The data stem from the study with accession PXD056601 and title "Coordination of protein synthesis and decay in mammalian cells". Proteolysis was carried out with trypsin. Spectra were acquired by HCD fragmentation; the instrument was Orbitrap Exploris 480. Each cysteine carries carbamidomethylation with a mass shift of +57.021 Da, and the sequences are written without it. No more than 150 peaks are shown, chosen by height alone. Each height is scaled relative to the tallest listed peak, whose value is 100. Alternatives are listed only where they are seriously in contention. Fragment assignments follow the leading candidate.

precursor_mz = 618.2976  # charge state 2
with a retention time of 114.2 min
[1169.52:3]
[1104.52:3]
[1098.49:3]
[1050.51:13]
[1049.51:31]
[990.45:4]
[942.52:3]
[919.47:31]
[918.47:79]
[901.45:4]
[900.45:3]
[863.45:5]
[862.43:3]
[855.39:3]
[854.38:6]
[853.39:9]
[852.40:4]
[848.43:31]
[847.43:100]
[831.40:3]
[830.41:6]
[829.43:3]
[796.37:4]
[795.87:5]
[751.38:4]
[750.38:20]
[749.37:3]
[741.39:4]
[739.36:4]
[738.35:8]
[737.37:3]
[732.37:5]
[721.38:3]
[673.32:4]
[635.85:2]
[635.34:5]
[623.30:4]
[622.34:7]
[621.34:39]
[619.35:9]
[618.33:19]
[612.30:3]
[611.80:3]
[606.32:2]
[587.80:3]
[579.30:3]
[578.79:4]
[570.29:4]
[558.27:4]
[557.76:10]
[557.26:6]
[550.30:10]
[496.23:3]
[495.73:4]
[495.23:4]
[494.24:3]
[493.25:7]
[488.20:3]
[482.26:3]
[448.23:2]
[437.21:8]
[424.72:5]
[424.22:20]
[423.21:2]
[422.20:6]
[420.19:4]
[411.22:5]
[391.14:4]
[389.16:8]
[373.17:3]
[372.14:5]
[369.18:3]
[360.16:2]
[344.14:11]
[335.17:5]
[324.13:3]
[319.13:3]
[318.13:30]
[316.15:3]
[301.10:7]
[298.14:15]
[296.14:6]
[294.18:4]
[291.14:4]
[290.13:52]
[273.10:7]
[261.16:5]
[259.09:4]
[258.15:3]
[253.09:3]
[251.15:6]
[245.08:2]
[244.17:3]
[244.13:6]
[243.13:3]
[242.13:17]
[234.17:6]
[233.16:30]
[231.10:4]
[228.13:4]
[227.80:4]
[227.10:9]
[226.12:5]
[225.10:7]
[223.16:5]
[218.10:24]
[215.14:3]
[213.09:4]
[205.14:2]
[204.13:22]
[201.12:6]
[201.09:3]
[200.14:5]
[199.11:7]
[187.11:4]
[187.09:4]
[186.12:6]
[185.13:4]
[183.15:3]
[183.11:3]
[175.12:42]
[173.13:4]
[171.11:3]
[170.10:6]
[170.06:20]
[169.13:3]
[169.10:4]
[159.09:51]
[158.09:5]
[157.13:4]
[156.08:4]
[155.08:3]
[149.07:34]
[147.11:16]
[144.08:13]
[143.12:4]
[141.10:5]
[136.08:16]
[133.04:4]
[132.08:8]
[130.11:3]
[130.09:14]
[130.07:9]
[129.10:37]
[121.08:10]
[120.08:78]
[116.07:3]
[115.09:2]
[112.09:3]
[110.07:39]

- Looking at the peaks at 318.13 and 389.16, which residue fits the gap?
  The match is alanine (A): gap 71.03, residue mass 71.04.

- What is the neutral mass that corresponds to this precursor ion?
  Result 1234.581 Da; calc: (m/z − 1.00728) × 2.

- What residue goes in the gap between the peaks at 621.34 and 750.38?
  With a residue mass of 129.04, glutamate (E) matches the gap of 129.04.

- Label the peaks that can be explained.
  {"112.09": "immonium R-NH3", "120.08": "immonium F", "121.08": "immonium F 13C", "141.10": "int AP-CO", "157.13": "int AL-CO", "158.09": "y1-NH3", "159.09": "immonium W", "169.10": "int AP", "175.12": "y1", "185.13": "int AL", "199.11": "int PE-CO", "201.09": "int EA", "227.10": "int PE", "233.16": "int LF-CO", "234.17": "int LF-CO 13C", "261.16": "int LF", "290.13": "a2", "291.14": "a2 13C", "298.14": "int APE", "318.13": "b2", "319.13": "b2 13C", "369.18": "int APEA", "389.16": "b3", "411.22": "int PEAL", "420.19": "y3-NH3", "424.22": "y7(2+)", "424.72": "y7(2+) 13C", "437.21": "y3", "550.30": "y4", "621.34": "y5", "622.34": "y5 13C", "673.32": "int PEALFD", "732.37": "y6-H2O", "750.38": "y6", "751.38": "y6 13C", "830.41": "y7-NH3", "831.40": "y7-NH3 13C", "847.43": "y7", "848.43": "y7 13C", "900.45": "y8-H2O", "901.45": "y8-NH3", "918.47": "y8", "919.47": "y8 13C", "1049.51": "y9", "1050.51": "y9 13C"}

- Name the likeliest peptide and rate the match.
  WMAPEALFDR
Confidence: very high

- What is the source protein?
  Fibroblast growth factor receptor 3 (Fgfr3, Q61851), residues 654 to 663; number of other genes with the same peptide: 3.